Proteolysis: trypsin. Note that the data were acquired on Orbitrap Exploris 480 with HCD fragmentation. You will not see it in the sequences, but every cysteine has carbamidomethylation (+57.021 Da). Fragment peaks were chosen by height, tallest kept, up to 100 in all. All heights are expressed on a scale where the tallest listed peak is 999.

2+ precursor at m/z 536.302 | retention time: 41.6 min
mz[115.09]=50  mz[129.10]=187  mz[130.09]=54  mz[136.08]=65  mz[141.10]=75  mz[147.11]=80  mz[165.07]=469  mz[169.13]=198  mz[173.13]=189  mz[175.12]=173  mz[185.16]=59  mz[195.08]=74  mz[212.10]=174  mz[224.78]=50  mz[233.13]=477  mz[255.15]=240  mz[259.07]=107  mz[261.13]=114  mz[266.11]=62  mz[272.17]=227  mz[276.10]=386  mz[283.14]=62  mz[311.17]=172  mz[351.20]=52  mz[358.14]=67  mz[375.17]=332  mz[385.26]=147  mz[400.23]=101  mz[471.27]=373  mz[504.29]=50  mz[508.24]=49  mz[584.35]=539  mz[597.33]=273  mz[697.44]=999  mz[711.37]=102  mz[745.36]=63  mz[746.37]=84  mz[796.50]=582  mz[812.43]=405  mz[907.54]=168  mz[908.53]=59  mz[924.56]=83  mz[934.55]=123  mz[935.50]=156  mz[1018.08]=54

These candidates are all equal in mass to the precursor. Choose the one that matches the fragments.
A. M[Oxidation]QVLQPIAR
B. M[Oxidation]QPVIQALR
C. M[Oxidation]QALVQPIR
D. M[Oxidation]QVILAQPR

D fits best.

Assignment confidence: high, 99%
Assignments: 175.12: y1 | 272.17: y2 | 400.23: y3 | 471.27: y4 | 584.35: y5 | 697.44: y6 | 796.50: y7 | 924.56: y8 | 276.10: b2 | 375.17: b3 | 255.15: y2-NH3 | 907.54: y8-NH3 | 212.10: b2-CH4SO | 259.07: b2-NH3 | 311.17: b3-CH4SO | 358.14: b3-NH3